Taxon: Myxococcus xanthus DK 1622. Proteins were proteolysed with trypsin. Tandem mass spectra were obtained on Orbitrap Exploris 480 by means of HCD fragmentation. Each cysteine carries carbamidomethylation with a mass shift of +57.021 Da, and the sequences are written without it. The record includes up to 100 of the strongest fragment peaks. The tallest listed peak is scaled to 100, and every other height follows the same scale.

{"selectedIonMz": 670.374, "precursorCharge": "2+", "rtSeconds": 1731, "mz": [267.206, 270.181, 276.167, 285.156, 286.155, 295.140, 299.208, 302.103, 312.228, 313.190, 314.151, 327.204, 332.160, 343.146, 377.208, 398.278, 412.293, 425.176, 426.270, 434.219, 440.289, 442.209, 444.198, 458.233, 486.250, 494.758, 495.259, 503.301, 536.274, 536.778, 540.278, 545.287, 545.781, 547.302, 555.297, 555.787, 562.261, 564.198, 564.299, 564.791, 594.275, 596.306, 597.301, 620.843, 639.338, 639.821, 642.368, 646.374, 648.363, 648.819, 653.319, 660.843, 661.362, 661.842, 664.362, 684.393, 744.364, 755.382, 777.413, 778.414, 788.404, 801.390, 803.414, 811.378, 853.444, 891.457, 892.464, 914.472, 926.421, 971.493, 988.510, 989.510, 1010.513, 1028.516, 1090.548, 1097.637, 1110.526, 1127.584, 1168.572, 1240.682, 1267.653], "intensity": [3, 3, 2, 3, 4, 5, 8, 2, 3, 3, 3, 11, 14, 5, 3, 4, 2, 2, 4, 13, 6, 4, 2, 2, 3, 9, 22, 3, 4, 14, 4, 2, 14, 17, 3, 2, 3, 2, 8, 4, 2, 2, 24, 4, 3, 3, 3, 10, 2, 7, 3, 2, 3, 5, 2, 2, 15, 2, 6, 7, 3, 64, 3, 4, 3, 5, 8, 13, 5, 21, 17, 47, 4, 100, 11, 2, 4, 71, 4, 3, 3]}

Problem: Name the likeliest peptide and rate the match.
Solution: VLVGGLGFGYTTR (firm, 99%)

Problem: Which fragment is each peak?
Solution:
* 276.167 = y2+
* 540.278 = y4+
* 597.301 = y5+
* 744.364 = y6+
* 801.390 = y7+
* 914.472 = y8+
* 971.493 = y9+
* 486.250 = y9++
* 1028.516 = y10+
* 1127.584 = y11+
* 564.299 = y11++
* 1240.682 = y12+
* 620.843 = y12++
* 312.228 = b3+
* 426.270 = b5+
* 1010.513 = y10-H2O+
* 555.297 = y11-H2O++
* 555.787 = y11-NH3++
* 398.278 = a5+
* 661.362 = parent-H2O++
* 270.181 = internal LVG
* 285.156 = internal GGLG
* 327.204 = internal LVGG

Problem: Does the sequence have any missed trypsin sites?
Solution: Missed sites: 0.